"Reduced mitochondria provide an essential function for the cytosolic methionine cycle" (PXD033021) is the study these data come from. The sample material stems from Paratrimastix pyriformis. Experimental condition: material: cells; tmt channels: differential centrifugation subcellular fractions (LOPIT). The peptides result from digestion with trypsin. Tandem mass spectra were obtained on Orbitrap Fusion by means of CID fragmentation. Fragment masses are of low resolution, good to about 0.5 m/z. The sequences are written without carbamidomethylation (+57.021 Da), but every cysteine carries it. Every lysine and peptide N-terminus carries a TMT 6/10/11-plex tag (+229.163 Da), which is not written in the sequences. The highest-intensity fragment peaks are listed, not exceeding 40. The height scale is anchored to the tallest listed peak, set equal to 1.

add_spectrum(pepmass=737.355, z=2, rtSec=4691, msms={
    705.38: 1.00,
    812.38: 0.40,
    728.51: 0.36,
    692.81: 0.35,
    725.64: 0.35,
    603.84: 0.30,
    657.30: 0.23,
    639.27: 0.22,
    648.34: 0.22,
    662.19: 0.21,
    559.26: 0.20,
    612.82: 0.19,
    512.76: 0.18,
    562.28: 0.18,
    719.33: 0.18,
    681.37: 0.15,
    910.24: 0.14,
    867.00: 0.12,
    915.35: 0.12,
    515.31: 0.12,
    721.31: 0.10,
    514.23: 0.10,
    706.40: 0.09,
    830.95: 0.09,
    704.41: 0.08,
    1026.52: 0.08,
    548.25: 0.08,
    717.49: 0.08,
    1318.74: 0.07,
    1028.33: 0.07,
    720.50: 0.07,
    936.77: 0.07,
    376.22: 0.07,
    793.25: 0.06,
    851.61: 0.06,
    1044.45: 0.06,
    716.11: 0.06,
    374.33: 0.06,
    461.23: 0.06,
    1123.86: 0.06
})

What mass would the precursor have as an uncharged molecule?
Multiplying (m/z − 1.00728) by 2 gives a neutral mass of 1472.695 Da.

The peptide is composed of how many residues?
12 residues long.

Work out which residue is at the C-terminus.
C, cysteine.

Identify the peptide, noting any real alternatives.
SVGAHMPDVTAC (prob. 99%)

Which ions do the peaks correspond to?
b8 2+	512.76
b9 2+	562.28
b10 2+	612.82
b11 2+	648.34
y6	662.19
b5	681.37
precursor-H2O 2+	728.51
y7	793.25
b6	812.38

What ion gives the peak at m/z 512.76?
The peak at m/z 512.76 belongs to b8 2+, i.e. the first 8 residues (SVGAHMPD), charge 2+.

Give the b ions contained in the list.
b5, b6, b8, b9, b10 and b11.

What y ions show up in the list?
y6 and y7.